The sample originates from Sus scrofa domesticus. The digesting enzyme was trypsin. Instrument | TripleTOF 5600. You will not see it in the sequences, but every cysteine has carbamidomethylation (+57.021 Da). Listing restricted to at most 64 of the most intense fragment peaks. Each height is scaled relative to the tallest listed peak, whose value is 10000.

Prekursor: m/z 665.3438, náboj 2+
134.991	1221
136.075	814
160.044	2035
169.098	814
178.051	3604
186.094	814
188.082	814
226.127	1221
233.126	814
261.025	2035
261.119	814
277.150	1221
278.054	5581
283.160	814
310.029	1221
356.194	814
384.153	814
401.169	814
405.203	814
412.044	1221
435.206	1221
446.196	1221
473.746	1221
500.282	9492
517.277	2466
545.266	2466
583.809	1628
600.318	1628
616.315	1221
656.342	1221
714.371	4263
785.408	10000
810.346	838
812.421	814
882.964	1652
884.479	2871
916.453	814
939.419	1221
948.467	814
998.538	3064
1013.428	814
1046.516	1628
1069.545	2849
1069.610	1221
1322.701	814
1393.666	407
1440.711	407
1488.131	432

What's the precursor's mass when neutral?
Result 1328.673 Da; calc: (m/z − 1.00728) × 2.

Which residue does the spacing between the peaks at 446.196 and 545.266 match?
That is a gap of 99.070, so it matches valine (V) (residue mass 99.068).

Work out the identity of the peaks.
{"y4": 500.282, "y6 +VD": 714.371, "y7 +A": 785.408, "y8 +V": 884.479, "y9 +N": 998.538, "y10 +A": 1069.545, "y11(2+) +P": 583.809, "b2 +YP": 261.119, "b4 +AN": 446.196, "b5 +V": 545.266, "b6 +A": 616.315, "a2": 233.126, "precursor-H2O(2+)": 656.342, "immonium Y": 136.075}

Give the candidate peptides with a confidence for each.
#1 YPANVAVDPVER | 99%

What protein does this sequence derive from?
Pro-epidermal growth factor (EGF, Q00968), residues 159 to 170; number of other genes with the same peptide: 4.